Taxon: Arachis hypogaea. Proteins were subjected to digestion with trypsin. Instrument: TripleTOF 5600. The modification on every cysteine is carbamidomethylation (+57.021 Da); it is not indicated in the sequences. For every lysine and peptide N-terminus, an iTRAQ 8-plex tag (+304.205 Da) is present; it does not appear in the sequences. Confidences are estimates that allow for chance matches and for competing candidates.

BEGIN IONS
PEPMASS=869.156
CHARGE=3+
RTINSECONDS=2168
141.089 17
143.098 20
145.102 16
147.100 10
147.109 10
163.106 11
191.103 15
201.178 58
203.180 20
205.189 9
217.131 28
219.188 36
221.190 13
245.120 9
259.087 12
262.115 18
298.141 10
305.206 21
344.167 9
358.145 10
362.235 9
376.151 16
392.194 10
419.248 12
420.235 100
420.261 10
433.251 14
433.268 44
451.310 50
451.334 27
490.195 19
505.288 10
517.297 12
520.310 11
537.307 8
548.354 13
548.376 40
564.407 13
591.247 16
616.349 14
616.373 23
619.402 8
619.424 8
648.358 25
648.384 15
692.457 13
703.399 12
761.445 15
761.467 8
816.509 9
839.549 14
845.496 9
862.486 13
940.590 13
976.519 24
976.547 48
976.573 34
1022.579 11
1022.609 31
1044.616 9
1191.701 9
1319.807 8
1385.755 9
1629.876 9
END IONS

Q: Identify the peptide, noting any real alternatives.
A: {"QSQITNPFGSSDVTFQLK": "secure, 99%"}

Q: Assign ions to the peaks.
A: [(420.261, "y4^2"), (433.268, "b1"), (451.310, "y1"), (520.310, "b2"), (564.407, "y2"), (648.358, "b3"), (692.457, "y3"), (761.445, "b4"), (862.486, "b5"), (940.590, "y5"), (976.547, "b6"), (1022.609, "y6-NH3"), (1385.755, "y10"), (1629.876, "y12")]

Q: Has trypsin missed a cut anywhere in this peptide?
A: Missed sites: 0.

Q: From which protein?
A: PWWP domain-containing protein (Ahy_A05g023441, A0A445D3X3), residues 786 to 803; the same sequence is also encoded elsewhere (other genes: 1).

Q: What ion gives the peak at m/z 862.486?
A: m/z 862.486 is identified as b5, representing the first 5 residues (QSQIT), charge 1+.

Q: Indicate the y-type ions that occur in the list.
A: y1, y2, y3, y4, y5, y10 and y12.